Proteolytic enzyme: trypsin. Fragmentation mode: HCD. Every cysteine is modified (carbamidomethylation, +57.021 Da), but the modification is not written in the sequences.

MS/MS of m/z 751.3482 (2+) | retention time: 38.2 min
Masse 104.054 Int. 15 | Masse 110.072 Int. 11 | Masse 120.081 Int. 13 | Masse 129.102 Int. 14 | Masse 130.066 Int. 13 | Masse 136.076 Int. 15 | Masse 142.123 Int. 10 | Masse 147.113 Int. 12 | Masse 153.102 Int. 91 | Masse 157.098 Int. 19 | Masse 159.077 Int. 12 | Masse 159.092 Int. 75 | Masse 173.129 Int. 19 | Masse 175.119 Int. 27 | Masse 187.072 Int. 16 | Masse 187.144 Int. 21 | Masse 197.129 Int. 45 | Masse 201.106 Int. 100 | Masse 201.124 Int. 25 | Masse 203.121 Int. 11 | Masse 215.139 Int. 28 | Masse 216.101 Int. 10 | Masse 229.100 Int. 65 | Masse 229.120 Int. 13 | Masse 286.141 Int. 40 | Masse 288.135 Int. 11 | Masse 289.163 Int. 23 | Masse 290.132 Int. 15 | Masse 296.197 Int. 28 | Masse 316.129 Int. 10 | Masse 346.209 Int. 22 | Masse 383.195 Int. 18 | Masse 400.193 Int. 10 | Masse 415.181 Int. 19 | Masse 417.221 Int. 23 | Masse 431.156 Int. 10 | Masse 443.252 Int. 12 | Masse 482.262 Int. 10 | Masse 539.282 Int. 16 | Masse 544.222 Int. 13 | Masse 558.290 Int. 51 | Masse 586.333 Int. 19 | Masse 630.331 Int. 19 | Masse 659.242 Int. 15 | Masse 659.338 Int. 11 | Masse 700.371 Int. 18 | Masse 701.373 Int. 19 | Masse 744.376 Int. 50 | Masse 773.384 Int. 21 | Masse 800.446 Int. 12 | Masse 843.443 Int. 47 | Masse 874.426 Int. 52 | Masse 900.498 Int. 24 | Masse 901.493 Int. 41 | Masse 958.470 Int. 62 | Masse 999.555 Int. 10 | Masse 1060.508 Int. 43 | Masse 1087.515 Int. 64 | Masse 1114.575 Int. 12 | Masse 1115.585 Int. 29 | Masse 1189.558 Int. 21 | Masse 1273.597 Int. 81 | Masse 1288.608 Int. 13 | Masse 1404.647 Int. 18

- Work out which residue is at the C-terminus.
  That is arginine (R).

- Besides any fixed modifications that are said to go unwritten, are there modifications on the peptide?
  No, none to report.

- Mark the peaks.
  175.119 is y1 +R, 289.163 is y3 +GG, 417.221 is y4 +Q, 630.331 is y6 +NV, 744.376 is y7 +N, 843.443 is y8 +V, 958.470 is y9 +D, 1087.515 is y10 +E, 1273.597 is y11 +W, 1404.647 is y12 +M, 229.100 is b2 +PM, 415.181 is b3 +W, 544.222 is b4 +E, 659.242 is b5 +D, 400.193 is y4-NH3, 201.106 is a2, 288.135 is int. WE-CO, 316.129 is int. WE, 431.156 is int. WED, 104.054 is imm. M, 159.092 is imm. W

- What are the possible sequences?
  1. PMWEDVNNVQGGR, confident